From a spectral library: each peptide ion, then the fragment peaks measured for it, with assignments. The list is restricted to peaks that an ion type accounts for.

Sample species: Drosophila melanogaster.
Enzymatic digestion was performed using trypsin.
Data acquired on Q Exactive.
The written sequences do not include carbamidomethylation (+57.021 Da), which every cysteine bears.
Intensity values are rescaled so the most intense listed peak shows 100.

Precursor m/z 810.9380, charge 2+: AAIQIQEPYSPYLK
129.102(28) "y1-H2O+"
136.076(11) "imm(Y)"
147.113(10) "y1+"
214.156(5) "int(IQ-CO)"
242.150(62) "int(IQ)"
256.166(29) "b3+"
260.196(5) "y2+"
261.124(9) "int(PY)"
313.187(10) "int(AIQ)"
367.200(9) "b4-NH3+"
384.224(46) "b4+"
520.315(60) "y4+"
607.348(21) "y5+"
674.351(38) "y11-H2O++"
770.411(7) "y6+"
867.463(100) "y7+"
978.486(19) "y8-H2O+"
996.509(35) "y8+"
1124.563(62) "y9+"
1237.650(59) "y10+"
1365.707(9) "y11+"
Posterior probability: 99%

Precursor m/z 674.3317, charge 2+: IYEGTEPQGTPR
136.075(64) "imm(Y)"
175.119(24) "y1+"
249.159(100) "a2+"
265.118(10) "int(YE-CO)"
272.170(11) "y2+"
277.155(37) "b2+"
293.112(22) "int(YE)"
430.238(10) "y4+"
655.351(96) "y6+"
942.466(73) "y9+"
1053.489(22) "y10-H2O+"
1071.503(87) "y10+"
1234.561(10) "y11+"
Posterior probability: 99%

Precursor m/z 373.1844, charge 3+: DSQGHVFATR
84.045(14) "imm(Q-NH3)"
88.040(58) "a1+"
101.071(15) "imm(Q)"
110.071(33) "imm(H)"
120.081(24) "imm(F)"
167.093(12) "int(GH-CO)"
175.071(53) "a2+"
175.119(19) "y1+"
185.056(7) "b2-H2O+"
195.088(31) "int(GH)"
203.066(10) "b2+"
209.140(7) "int(HV-CO)"
237.134(6) "int(HV)"
276.167(13) "y2+"
294.156(7) "int(GHV)"
347.203(39) "y3+"
365.703(24) "y6++"
394.214(28) "y7++"
449.237(17) "y8-H2O++"
449.731(47) "y8-NH3++"
494.272(100) "y4+"
501.758(10) "y9++"
593.341(61) "y5+"
730.403(9) "y6+"
787.423(8) "y7+"
Posterior probability: 99%

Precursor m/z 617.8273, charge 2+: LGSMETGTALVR
86.097(100) "imm(L/I)"
104.053(20) "imm(M)"
143.118(5) "a2+"
157.134(20) "int(AL-CO)"
171.112(30) "b2+"
175.119(36) "y1+"
185.129(10) "int(AL)"
191.085(16) "int(SM-CO)"
219.080(10) "int(SM)"
240.134(17) "b3-H2O+"
258.145(36) "b3+"
261.091(9) "int(ME)"
458.308(12) "y4+"
717.424(94) "y7+"
828.455(11) "y8-H2O+"
846.469(89) "y8+"
977.505(24) "y9+"
1064.538(15) "y10+"
1121.559(32) "y11+"
Posterior probability: 99%

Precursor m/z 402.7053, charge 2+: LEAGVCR
72.081(7) "imm(V)"
84.045(1) "imm(E-H2O)"
86.097(100) "imm(L/I)"
102.055(6) "imm(E)"
112.087(1) "imm(R-NH3)"
133.043(1) "imm(C(cam))"
158.092(1) "y1-NH3+"
175.119(12) "y1+"
215.139(39) "a2+"
243.133(14) "b2+"
318.123(6) "y2-NH3+"
335.149(5) "y2+"
491.237(9) "y4+"
545.253(1) "y5-NH3+"
562.277(33) "y5+"
691.325(5) "y6+"
Posterior probability: 98%